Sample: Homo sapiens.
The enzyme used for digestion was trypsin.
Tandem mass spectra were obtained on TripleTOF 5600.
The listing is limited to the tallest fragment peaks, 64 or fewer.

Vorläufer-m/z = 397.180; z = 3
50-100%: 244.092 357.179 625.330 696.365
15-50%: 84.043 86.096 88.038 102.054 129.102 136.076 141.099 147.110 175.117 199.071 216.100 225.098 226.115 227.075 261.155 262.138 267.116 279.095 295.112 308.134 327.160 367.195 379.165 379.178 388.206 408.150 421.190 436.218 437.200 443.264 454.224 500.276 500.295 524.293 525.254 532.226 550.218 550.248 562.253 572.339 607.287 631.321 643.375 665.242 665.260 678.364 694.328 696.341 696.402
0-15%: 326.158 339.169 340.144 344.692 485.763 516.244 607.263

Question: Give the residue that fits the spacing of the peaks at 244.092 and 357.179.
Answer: That is a gap of 113.087, so it matches leucine or isoleucine (L/I) (residue mass 113.084).

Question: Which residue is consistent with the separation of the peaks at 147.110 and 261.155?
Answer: The separation is 114.045, consistent with asparagine (N) at residue mass 114.043.

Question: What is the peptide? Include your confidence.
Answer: DQLPADEC(cam)NK 90%

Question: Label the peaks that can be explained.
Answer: imm E-H2O 84.043, imm L/I 86.096, a1 88.038, imm E 102.054, y1-H2O 129.102, y1 147.110, a2 216.100, b2 244.092, y2 261.155, b3-H2O 339.169, b3-NH3 340.144, b3 357.179, y3 421.190, b4-H2O 436.218, b4-NH3 437.200, b4 454.224, y4-H2O 532.226, y4 550.218, y5 665.260

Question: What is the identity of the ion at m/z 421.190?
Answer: m/z 421.190 is y3: the last 3 residues (CNK), charge 1+.

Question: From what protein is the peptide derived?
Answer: Stress-70 protein, mitochondrial (HSPA9, P38646), residues 601 to 610.

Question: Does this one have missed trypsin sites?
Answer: The peptide contains none.

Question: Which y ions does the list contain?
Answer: y1, y2, y3, y4 and y5.